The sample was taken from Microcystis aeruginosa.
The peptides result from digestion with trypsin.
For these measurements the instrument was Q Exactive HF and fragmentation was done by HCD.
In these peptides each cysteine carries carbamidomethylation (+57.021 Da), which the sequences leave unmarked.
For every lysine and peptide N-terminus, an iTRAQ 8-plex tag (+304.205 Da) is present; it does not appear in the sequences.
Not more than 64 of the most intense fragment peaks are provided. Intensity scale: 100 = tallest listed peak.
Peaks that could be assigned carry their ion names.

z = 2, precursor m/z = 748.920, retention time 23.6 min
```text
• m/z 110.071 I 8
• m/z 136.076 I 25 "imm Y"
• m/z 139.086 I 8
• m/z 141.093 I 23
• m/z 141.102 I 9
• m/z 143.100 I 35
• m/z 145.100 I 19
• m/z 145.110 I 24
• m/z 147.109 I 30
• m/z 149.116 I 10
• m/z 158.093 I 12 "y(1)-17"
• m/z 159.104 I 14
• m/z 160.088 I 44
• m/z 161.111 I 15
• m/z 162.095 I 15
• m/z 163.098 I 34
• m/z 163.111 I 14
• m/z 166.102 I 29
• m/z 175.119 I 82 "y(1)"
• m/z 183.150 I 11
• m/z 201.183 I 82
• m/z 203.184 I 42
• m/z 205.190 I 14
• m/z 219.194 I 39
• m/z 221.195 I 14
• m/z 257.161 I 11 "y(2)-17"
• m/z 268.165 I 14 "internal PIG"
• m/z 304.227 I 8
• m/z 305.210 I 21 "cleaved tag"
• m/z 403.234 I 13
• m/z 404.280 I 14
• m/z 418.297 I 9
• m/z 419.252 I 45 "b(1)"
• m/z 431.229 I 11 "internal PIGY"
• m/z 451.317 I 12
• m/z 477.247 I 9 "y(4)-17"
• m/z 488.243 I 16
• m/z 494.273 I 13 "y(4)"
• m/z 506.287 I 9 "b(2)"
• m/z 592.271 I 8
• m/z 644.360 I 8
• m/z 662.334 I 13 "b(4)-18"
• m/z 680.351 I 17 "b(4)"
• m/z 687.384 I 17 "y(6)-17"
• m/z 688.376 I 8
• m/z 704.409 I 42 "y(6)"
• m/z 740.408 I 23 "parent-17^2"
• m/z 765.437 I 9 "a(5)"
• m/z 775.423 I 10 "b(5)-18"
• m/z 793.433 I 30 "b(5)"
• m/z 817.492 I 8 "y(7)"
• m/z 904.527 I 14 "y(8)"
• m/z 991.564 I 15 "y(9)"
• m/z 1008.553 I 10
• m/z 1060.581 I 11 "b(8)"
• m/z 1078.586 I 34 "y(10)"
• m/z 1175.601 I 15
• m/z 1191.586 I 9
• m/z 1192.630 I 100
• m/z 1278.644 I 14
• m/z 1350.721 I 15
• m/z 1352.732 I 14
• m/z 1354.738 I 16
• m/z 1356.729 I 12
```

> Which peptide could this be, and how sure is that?
1. NSSSLPIGYVR, near certain, 99%

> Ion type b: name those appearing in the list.
b1, b2, b4, b5 and b8.

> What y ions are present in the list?
y1, y4, y6, y7, y8, y9 and y10.